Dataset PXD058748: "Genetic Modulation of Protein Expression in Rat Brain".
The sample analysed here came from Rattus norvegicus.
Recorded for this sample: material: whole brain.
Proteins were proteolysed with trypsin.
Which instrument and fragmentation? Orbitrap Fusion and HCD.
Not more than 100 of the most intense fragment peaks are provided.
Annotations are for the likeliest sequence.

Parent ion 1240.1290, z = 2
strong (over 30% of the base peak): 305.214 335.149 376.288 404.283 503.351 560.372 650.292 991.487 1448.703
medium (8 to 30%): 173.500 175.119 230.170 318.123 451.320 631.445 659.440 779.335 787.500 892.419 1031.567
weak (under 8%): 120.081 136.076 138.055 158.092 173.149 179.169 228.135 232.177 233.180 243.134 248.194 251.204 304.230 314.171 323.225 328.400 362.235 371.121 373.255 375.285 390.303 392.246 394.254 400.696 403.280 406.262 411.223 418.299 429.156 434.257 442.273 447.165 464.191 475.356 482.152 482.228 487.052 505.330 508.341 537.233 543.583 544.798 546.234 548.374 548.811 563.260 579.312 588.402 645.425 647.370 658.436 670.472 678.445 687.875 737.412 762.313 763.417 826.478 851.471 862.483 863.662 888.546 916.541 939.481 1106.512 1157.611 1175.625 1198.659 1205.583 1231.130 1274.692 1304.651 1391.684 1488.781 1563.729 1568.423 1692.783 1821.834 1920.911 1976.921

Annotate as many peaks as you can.
175.119 y1, 335.149 y2, 464.191 y3, 563.260 y4, 650.292 y5, 779.335 y6, 892.419 y7, 991.487 y8, 1106.512 y9, 1205.583 y10, 1304.651 y11, 1391.684 y12, 1448.703 y13, 1563.729 y14, 1692.783 y15, 1976.921 y18, 404.283 b1, 503.351 b2, 560.372 b3, 659.440 b4, 787.500 b5, 916.541 b6, 1031.567 b7, 1175.625 b9, 1274.692 b10, 1488.781 b12, 158.092 y1-NH3, 318.123 y2-NH3, 447.165 y3-NH3, 546.234 y4-NH3, 762.313 y6-NH3, 1157.611 b9-H2O, 376.288 a1, 475.356 a2, 631.445 a4, 888.546 a6, 1231.130 parent-H2O++, 228.135 internal VQ, 243.134 internal LE, 314.171 internal VVD, 305.214 cleaved tag

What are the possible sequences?
(+304.21)-VVGVQEDGSVVDVLESVEC(+57.02)R (good, 90%)

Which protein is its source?
Transmembrane protein 132B (Tmem132b, A0A0G2K3D9), residues 450 to 469.

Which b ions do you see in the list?
b1, b2, b3, b4, b5, b6, b7, b9, b10 and b12.

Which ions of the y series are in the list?
y1, y2, y3, y4, y5, y6, y7, y8, y9, y10, y11, y12, y13, y14, y15 and y18.

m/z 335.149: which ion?
What appears at m/z 335.149 is y2, namely the last 2 residues (CR), charge 1+.